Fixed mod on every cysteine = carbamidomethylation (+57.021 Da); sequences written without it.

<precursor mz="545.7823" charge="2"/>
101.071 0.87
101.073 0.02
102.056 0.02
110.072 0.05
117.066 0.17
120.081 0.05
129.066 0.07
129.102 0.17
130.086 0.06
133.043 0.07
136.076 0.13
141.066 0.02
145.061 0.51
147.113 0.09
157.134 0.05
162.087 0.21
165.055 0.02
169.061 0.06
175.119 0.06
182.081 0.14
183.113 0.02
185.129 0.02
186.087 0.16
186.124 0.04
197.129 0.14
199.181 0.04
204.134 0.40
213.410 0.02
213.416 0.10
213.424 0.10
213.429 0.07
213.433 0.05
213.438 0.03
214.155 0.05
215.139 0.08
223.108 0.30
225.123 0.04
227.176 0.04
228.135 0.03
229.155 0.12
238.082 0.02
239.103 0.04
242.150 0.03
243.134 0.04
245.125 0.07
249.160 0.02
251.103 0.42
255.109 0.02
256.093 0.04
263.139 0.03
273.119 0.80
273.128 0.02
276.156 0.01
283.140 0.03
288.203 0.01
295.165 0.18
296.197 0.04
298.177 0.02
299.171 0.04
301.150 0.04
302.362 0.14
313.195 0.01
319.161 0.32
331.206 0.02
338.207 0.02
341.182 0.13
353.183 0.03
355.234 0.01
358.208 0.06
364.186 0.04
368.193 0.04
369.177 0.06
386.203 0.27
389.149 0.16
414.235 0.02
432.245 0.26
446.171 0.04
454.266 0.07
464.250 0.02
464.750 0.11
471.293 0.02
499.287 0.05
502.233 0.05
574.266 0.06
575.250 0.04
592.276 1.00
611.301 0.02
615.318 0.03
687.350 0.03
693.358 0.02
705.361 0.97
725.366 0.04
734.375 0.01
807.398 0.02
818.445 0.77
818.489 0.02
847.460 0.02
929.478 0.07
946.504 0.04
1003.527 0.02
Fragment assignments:
imm Q: 101.071
a2: 117.066
y1-H2O: 129.102
y1-NH3: 130.086
imm C(cam): 133.043
b2: 145.061
y1: 147.113
int. GQ: 186.087
y2-H2O: 186.124
int. LI-CO: 199.181
y2: 204.134
int. QL-CO: 214.155
int. LI: 227.176
int. QL: 242.150
a3: 245.125
b3-H2O: 255.109
b3-NH3: 256.093
b3: 273.119
int. GQL: 299.171
y3-H2O: 301.150
y3: 319.161
y6²⁺: 353.183
int. QLI: 355.234
a4: 358.208
b4-H2O: 368.193
b4-NH3: 369.177
b4: 386.203
int. CLD: 389.149
y4-H2O: 414.235
y4: 432.245
int. CLDG: 446.171
y8-H2O²⁺: 464.750
a5: 471.293
b5: 499.287
int. ICLD: 502.233
y5-H2O: 574.266
y5-NH3: 575.250
y5: 592.276
y6-H2O: 687.350
y6: 705.361
y7: 818.445
y8-NH3: 929.478
y8: 946.504
y9: 1003.527
Best candidate: SGQLICLDGK - firm
PTMs: only the fixed ones
Formula: C45H79N13O16S
Precursor error: +1.1 ppm
Matched intensity: 70%
From protein: Succinate--CoA ligase [ADP-forming] subunit beta (sucC, Q5X7K6)
Observed mass: 1089.550 Da

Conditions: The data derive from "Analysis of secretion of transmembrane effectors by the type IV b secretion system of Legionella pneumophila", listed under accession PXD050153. The sample material stems from Legionella pneumophila. Peptides were produced with trypsin as the protease. The instrument in this experiment was Q Exactive; ions were fragmented by HCD.